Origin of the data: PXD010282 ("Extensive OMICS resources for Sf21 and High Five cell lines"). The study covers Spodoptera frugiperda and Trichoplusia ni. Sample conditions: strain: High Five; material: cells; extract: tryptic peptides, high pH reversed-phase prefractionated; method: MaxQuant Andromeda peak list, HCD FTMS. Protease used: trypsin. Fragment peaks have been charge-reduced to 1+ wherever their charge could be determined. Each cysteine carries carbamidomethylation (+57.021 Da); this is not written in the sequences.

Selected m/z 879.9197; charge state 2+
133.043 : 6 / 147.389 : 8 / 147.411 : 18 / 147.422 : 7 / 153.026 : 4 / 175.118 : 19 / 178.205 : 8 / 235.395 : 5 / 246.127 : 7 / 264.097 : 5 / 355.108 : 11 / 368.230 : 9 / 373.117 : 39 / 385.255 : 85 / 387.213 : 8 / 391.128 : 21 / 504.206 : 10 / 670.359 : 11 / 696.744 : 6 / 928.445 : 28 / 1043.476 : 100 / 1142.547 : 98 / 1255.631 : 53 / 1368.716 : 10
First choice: ETCLLVDEEHTSAVR
Match confidence: 99%
Other possibilities: n/a
Molecular formula: C72H119N21O28S; Cleavages seen: 7 of 14; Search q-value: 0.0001; Measured neutral mass: 1757.825 Da
Peak labels:
133.04	imm C(cam)
175.12	y1
373.12	b3-H2O
391.13	b3
504.21	b4
670.36	y6
928.45	y8
1043.48	y9
1142.55	y10
1255.63	y11
1368.72	y12